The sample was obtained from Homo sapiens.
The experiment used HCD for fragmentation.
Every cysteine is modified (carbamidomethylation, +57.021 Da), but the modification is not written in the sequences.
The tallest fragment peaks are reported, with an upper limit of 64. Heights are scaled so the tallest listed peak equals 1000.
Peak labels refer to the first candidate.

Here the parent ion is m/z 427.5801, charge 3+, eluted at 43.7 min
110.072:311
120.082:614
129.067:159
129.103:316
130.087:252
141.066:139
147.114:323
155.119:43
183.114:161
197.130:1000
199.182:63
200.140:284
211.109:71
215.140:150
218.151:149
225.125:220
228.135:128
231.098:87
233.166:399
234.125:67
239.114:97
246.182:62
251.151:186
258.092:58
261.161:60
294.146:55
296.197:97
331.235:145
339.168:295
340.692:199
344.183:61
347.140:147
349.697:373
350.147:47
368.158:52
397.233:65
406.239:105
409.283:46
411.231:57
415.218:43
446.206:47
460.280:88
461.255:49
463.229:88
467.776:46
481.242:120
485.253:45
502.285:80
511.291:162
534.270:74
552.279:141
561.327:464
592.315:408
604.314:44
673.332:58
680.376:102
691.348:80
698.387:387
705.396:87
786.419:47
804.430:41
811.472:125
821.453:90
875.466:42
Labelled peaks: 110.072 (immonium H), 129.103 (y1-H2O), 130.087 (y1-NH3), 147.114 (y1), 200.140 (y2-H2O), 215.140 (a2), 218.151 (y2), 225.125 (b2-H2O), 228.135 (int(LN)), 231.098 (int(TE)), 239.114 (int(HT)), 251.151 (int(LH)), 331.235 (y3), 339.168 (b3-H2O), 340.692 (y6-H2O++), 344.183 (int(TEL)), 349.697 (y6++), 350.147 (int(HTE-H2O)), 368.158 (int(HTE)), 397.233 (y7-H2O++), 406.239 (y7++), 411.231 (b7++), 415.218 (int(TELA)), 460.280 (y4), 481.242 (int(LHTE)), 511.291 (y9-NH3++), 561.327 (y5), 680.376 (y6-H2O), 698.387 (y6), 804.430 (b7-NH3), 811.472 (y7), 821.453 (b7)
What it could be: {"ELNLLHTELAK": "99%"}
Bonds covered: 7 of 10
Order not shown by the fragments: E1-L4